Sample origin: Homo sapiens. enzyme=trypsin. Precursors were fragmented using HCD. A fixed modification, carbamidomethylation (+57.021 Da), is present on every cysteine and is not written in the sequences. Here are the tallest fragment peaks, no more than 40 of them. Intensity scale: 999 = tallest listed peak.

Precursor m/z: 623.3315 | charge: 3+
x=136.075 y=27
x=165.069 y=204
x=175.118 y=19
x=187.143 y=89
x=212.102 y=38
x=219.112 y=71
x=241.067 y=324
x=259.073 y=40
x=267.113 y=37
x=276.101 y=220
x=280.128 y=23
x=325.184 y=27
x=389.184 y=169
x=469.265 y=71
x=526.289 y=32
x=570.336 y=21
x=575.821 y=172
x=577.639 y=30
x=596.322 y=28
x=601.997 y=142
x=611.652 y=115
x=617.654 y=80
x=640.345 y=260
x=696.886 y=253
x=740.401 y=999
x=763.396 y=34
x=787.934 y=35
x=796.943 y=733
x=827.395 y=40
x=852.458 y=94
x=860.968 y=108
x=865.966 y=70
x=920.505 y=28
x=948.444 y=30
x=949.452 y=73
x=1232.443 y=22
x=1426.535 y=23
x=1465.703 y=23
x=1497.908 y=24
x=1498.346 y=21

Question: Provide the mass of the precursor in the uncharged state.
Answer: The calculation (m/z − 1.00728) × 3 returns 1866.973 Da.

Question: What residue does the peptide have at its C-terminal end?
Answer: Arginine (R).

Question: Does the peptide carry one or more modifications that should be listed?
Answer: Yes. Mods: oxidation on M1.

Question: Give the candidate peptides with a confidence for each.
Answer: M(ox)QLSIEVNPNRPLGQR
Chance of being right: 99%
Next best: none close

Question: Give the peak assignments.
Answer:
mz,ion
175.118,y1
570.336,y5
469.265,y8^2+
526.289,y9^2+
575.821,y10^2+
640.345,y11^2+
696.886,y12^2+
740.401,y13^2+
796.943,y14^2+
860.968,y15^2+
276.101,b2
389.184,b3
920.505,y8-NH3
787.934,y14-H2O^2+
852.458,y15-NH3^2+
212.102,b2-CH4SO
259.073,b2-NH3
325.184,b3-CH4SO
601.997,prec-CH4SO^3+
617.654,prec-NH3^3+